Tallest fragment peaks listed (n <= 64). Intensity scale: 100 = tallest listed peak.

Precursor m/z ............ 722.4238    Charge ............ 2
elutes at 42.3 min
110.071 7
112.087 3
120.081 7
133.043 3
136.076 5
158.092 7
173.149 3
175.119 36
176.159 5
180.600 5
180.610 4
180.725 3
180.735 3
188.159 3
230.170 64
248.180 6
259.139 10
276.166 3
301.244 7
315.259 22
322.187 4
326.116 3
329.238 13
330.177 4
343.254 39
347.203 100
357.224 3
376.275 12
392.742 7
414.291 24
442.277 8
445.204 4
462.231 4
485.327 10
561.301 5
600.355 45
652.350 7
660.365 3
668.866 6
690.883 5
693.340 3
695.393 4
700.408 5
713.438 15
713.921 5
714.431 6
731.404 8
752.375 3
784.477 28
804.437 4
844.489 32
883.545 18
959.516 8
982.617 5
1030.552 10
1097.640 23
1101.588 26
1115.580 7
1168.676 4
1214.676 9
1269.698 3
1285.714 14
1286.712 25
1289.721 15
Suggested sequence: (tmt)-LAADLAVVDATR (prob. 0.99)
Precursor mass error: +2.4 ppm | Bonds covered: 11 of 11 | Order taken from the database: none
Annotated peaks:
110.071 7 "?"
112.087 3 "imm. R-17"
120.081 7 "?"
133.043 3 "?"
136.076 5 "?"
158.092 7 "y1-17"
173.149 3 "?"
175.119 36 "y1"
176.159 5 "?"
180.600 5 "?"
180.610 4 "?"
180.725 3 "?"
180.735 3 "?"
188.159 3 "?"
230.170 64 "cleaved tag"
248.180 6 "?"
259.139 10 "y2-17"
276.166 3 "y2"
301.244 7 "?"
315.259 22 "a1"
322.187 4 "?"
326.116 3 "?"
329.238 13 "?"
330.177 4 "y3-17"
343.254 39 "b1"
347.203 100 "y3"
357.224 3 "?"
376.275 12 "?"
392.742 7 "?"
414.291 24 "b2"
442.277 8 "?"
445.204 4 "y4-17"
462.231 4 "y4"
485.327 10 "b3"
561.301 5 "y5"
600.355 45 "b4"
652.350 7 "?"
660.365 3 "y6"
668.866 6 "?"
690.883 5 "?"
693.340 3 "?"
695.393 4 "?"
700.408 5 "?"
713.438 15 "b5"
713.921 5 "?"
714.431 6 "?"
731.404 8 "y7"
752.375 3 "?"
784.477 28 "b6"
804.437 4 "?"
844.489 32 "y8"
883.545 18 "b7"
959.516 8 "y9"
982.617 5 "b8"
1030.552 10 "y10"
1097.640 23 "b9"
1101.588 26 "y11"
1115.580 7 "?"
1168.676 4 "b10"
1214.676 9 "?"
1269.698 3 "?"
1285.714 14 "?"
1286.712 25 "?"
1289.721 15 "?"

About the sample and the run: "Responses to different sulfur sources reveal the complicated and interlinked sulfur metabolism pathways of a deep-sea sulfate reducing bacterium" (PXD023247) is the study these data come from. The sample derives from Oceanidesulfovibrio marinus. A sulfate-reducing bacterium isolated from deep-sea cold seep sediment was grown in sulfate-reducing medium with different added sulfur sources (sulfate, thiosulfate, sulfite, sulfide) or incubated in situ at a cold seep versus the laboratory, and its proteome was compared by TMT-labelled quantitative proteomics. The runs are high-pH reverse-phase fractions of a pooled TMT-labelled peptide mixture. Sample conditions: run type: fraction series; strain: CS1; material: cells. Protease: trypsin. The instrument was Q Exactive Plus, and the fragmentation method was HCD.